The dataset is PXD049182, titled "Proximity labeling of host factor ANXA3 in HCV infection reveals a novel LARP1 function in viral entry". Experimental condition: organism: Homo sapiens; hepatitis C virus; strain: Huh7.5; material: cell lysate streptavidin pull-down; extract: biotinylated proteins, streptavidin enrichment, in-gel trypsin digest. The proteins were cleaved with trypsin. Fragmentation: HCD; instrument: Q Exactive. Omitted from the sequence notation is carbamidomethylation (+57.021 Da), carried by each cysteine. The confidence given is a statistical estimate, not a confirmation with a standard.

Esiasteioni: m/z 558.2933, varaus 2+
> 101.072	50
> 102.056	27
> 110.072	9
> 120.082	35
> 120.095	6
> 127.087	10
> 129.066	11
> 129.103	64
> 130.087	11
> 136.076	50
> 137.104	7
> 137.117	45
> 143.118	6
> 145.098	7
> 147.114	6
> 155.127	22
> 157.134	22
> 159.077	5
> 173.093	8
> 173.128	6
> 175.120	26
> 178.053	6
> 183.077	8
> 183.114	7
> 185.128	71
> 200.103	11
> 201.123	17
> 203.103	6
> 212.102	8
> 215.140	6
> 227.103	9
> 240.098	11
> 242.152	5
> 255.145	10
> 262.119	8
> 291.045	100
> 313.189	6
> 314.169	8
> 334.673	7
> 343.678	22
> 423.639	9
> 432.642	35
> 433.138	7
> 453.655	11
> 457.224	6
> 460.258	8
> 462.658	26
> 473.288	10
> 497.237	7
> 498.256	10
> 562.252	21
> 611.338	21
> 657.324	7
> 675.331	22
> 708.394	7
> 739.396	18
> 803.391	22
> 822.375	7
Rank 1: LAQQLTM[Oxidation]ER[Label:13C(6)15N(4)]
Assignment confidence: good
Modified residues: oxidation on M7 and a heavy SILAC label on R9
Calculated monoisotopic mass: 1114.5680 Da
Backbone bonds with an ion: 5 of 8
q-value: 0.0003
Neutral mass: 1114.572 Da
Order taken from the database: L1-A2, T6-M7, E8-R9
Peaks accounted for: {"y2": 314.169, "y4": 562.252, "y5": 675.331, "y6": 803.391, "b2": 185.128, "b3": 313.189, "y4-CH4SO": 498.256, "y5-CH4SO": 611.338, "y5-H2O": 657.324, "y6-CH4SO": 739.396, "y7-H2O^2+": 457.224, "a2": 157.134, "Q immonium": 101.072, "E immonium": 102.056}